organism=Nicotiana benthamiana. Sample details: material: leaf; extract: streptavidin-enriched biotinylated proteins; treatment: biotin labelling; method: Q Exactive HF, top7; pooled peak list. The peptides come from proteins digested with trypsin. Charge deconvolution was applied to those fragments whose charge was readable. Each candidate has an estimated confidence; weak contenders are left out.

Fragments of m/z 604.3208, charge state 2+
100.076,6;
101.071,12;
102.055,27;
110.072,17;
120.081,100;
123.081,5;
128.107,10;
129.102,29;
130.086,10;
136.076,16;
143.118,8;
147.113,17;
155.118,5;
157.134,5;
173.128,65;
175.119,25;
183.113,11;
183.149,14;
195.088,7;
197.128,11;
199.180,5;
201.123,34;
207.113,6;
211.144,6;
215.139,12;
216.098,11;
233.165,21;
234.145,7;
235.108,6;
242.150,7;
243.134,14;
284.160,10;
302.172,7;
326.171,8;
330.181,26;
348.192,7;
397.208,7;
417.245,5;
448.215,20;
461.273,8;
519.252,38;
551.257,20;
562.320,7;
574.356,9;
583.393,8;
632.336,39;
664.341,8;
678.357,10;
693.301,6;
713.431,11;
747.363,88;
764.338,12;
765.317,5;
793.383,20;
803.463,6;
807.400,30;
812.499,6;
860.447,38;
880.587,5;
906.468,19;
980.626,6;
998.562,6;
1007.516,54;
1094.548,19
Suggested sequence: ISFIDLAGSER
How sure: 50%
Competing matches: LSFIDLAGSER, probability 50%
Precursor neutral mass: 1206.627 Da
Peak labels for the first candidate: y1 (175.119), y4 (448.215), y5 (519.252), y6 (632.336), y7 (747.363), y8 (860.447), y9 (1007.516), y10 (1094.548), b2 (201.123), b3 (348.192), b4 (461.273), b2-H2O (183.113), b3-H2O (330.181), a2 (173.128), int(SF-CO) (207.113), int(AGS) (216.098), int(SF) (235.108), int(LAG) (242.150), Imm-E (102.055), Imm-F (120.081)